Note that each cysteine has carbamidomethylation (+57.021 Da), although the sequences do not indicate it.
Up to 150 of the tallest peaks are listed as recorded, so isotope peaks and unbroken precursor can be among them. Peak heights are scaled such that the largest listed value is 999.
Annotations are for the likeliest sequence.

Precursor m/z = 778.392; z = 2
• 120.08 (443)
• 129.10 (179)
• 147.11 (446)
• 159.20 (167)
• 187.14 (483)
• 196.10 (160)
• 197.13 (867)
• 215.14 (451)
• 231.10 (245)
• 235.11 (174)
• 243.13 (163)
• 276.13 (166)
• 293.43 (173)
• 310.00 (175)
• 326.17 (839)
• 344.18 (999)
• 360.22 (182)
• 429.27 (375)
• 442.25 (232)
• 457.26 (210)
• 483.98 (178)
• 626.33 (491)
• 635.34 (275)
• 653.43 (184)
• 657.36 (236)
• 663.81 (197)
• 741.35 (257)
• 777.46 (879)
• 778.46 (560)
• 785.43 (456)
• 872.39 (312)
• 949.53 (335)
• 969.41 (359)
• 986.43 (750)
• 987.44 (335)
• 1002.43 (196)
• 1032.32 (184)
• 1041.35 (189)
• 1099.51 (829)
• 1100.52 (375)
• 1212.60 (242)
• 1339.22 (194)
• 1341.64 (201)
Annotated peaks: 147.11 -> y1 +K; 360.22 -> y3 +NV; 626.33 -> y5 +HE; 741.35 -> y6 +D; 872.39 -> y7 +M; 986.43 -> y8 +N; 1099.51 -> y9 +I; 1212.60 -> y10 +I; 1341.64 -> y11 +E; 215.14 -> b2 +LT; 344.18 -> b3 +E; 457.26 -> b4 +I; 129.10 -> y1-H2O; 969.41 -> y8-NH3; 197.13 -> b2-H2O; 326.17 -> b3-H2O; 187.14 -> a2; 429.27 -> a4; 231.10 -> int. TE; 243.13 -> int. EI; 987.44 -> y8 isotope; 1100.52 -> y9 isotope
Matches:
  LTEIINMDHENVK, probability 99%
Calculated mass: 1554.7712 Da | Intensity explained: 63% | Cleavages seen: 9 of 12 | Protein: Glycerol-3-phosphate dehydrogenase [NAD(+)] (GPD1, A0A671W6R1) | Position in protein: 51-63 | Species: Sparus aurata | Precursor neutral mass: 1554.769 Da

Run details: Biological source: Sparus aurata. Label-free shotgun proteomics of gilthead seabream liver to characterise the hepatic stress response. Three separate trials (overcrowding, repeated net handling with air exposure, and hypoxia) each compared a control group with a challenged group in triplicate tanks, with two fish sampled per tank. Recorded for this sample: material: liver; trial: overcrowding; time: 54 days. The protease here was trypsin. Measured on Q Exactive.